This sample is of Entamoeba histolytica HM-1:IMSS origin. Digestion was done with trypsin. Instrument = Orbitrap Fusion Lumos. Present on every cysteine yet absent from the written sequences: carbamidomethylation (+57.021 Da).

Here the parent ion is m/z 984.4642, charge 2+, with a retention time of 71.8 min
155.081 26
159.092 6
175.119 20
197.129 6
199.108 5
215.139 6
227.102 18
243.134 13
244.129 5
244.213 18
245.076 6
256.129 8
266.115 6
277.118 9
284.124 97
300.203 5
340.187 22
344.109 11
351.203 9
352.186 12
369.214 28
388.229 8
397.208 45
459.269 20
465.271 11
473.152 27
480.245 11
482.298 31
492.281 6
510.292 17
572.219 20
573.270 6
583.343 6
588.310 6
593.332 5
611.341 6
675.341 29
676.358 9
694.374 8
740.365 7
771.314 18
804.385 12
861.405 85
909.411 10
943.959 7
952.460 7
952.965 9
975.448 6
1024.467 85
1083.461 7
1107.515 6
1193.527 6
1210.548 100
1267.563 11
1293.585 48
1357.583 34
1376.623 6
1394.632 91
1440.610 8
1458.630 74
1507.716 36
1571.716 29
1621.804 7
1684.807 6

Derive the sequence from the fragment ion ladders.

Converting the precursor at m/z 984.4642 (2+) to neutral mass gives 1966.914 Da.

y ladder (C-terminus first), start = water + proton (19.018):
y1 175.119: +156.101 = R
y3 388.229: +213.110 = a mass that would fit G + R, or N + V
y4 459.269: +71.040 = A
y5 588.310: +129.041 = E
y6 675.341: +87.031 = S
y7 804.385: +129.044 = E
y8 861.405: +57.020 = G
y9 1024.467: +163.062 = Y
y10 1210.548: +186.081 = W
y11 1357.583: +147.035 = M(+15.99)
y12 1458.630: +101.047 = T
y13 1571.716: +113.086 = L/I
y14 1684.807: +113.091 = L/I
Last y -> MH+ (whole peptide): 283.11 = a mass that would fit P + W

b ions: N-terminus first, starting mass one proton (1.007):
b2 155.081: +154.074 = a mass that would fit G + P
b3 284.124: +129.043 = E
b4 397.208: +113.084 = L/I
b5 510.292: +113.084 = L/I
b6 611.341: +101.049 = T
b? 1107.515: +496.174 = an unassigned stretch
b? 1293.585: +186.070 = a mass that would fit W, or A + D, or E + G

What the steps support is (154.074 Da)ELLTM(ox)WYGESEA(213.110 Da)R; they leave the rest open. Mass does not tell L from I, so L stands for either.

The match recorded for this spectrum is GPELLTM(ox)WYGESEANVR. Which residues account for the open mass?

GP weighs 154.074, for the gap of 154.074.
NV weighs 213.111, for the gap of 213.110.
Calculated mass 1966.909 Da; observed 1966.914 Da.

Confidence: secure, 99%
Fragment annotation: y1 175.119, y3 388.229, y4 459.269, y5 588.310, y6 675.341, y7 804.385, y8 861.405, y9 1024.467, y10 1210.548, y11 1357.583, y12 1458.630, y13 1571.716, y14 1684.807, b2 155.081, b3 284.124, b4 397.208, b5 510.292, b6 611.341, b9 1107.515, b11 1293.585, y10-NH3 1193.527, y12-CH4SO 1394.632, y12-H2O 1440.610, y13-CH4SO 1507.716, b3-H2O 266.115, b5-H2O 492.281, b6-H2O 593.332, b7-CH4SO 694.374, b7-H2O 740.365, a3 256.129, a4 369.214, a5 482.298, a6 583.343, prec-CH4SO++ 952.460, prec-H2O++ 975.448, internal LT-H2O 197.129, internal PE-CO 199.108, internal LT 215.139, internal PE 227.102, internal EL 243.134, internal PEL 340.187, imm(W) 159.092, prec-CH4SO++ 13C 952.965